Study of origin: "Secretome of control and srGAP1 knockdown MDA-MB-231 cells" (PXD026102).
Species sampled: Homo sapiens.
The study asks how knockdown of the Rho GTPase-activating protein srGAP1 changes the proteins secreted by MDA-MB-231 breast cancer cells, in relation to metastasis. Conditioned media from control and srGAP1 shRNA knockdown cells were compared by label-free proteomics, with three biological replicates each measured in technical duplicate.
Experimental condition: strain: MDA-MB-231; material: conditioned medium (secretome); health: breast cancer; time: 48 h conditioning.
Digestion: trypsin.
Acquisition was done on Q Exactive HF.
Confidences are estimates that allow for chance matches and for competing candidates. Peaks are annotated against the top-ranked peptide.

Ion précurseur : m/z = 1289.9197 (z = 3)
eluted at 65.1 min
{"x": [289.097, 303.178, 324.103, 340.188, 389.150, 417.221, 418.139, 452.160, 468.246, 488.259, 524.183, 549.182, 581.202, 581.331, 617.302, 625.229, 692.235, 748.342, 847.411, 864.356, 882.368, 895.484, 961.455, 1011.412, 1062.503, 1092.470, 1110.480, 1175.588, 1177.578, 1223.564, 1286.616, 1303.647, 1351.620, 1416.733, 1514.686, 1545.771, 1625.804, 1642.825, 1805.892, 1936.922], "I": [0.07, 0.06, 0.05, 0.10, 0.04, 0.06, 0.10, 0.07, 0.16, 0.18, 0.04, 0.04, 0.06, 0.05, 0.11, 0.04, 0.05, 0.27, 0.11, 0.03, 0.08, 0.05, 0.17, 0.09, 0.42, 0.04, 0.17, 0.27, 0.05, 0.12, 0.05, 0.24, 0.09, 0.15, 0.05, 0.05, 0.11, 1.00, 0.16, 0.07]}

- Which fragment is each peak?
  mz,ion
1642.83,y14
1062.50,y9
748.34,y6
1175.59,y10
1303.65,y11
488.26,y4
961.46,y8
1110.48,b9
1805.89,y15
468.25,internal PELQ
1416.73,y12
1223.56,b10
617.30,y5
1625.80,y14-NH3
847.41,y7
418.14,internal C(+57.02)QE
340.19,internal PEL
1011.41,b8
1351.62,b11
882.37,b7
289.10,internal C(+57.02)Q
452.16,internal QYC(+57.02)
1936.92,y16
581.20,internal YC(+57.02)QE
417.22,y3
303.18,y2
1545.77,y13
1514.69,b12
324.10,internal YC(+57.02)
581.33,internal PELQI
1286.62,y11-NH3
524.18,b4
389.15,internal QEM
549.18,internal C(+57.02)QEM
625.23,b5
1092.47,b9-H2O
864.36,b7-H2O

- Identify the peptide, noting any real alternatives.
  SC(+57.02)FETKEEVLQYC(+57.02)QEMYPELQITNVMEANQR (confidence 99%)